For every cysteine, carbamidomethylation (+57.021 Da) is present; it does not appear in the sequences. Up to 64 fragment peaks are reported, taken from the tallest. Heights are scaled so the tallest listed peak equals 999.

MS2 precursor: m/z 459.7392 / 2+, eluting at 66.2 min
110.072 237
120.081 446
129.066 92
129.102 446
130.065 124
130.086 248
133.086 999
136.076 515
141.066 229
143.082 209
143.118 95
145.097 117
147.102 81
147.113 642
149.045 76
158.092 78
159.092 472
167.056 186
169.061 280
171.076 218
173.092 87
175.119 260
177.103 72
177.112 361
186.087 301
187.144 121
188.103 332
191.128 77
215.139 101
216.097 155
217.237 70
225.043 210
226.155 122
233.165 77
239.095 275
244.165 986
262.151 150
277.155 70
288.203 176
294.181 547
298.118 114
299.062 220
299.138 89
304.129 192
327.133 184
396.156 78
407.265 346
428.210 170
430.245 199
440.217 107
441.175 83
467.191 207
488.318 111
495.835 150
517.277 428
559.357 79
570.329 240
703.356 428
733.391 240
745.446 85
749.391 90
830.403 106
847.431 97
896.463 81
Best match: ANYYLFK - very high
Monoisotopic mass: 917.4647 Da
Precursor error: -0.9 ppm
Bond coverage: 6 of 6
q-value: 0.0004
Measured neutral mass: 917.464 Da
Fragment assignments: y1+ +K at 147.113, y2+ +F at 294.181, y3+ +L at 407.265, y4+ +Y at 570.329, y5+ +Y at 733.391, y6+ +N at 847.431, b2+ +AN at 186.087, y1-H2O+ at 129.102, y1-NH3+ at 130.086, y2-NH3+ at 277.155, y6-NH3+ at 830.403, b2-NH3+ at 169.061, a2+ at 158.092, YYL internal at 440.217, NYY internal at 441.175, imm. F at 120.081, imm. Y at 136.076

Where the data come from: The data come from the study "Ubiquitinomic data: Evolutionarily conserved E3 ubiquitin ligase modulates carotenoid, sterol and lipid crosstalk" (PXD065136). The sample was sourced from Phaffia rhodozyma. Experimental condition: strain: CBS 6938; genotype: wild type; material: cells; time: 12 h culture; extract: K-ε-GG ubiquitin remnant peptide enrichment. Protease for the digest: trypsin. These are HCD spectra acquired on Q Exactive HF-X.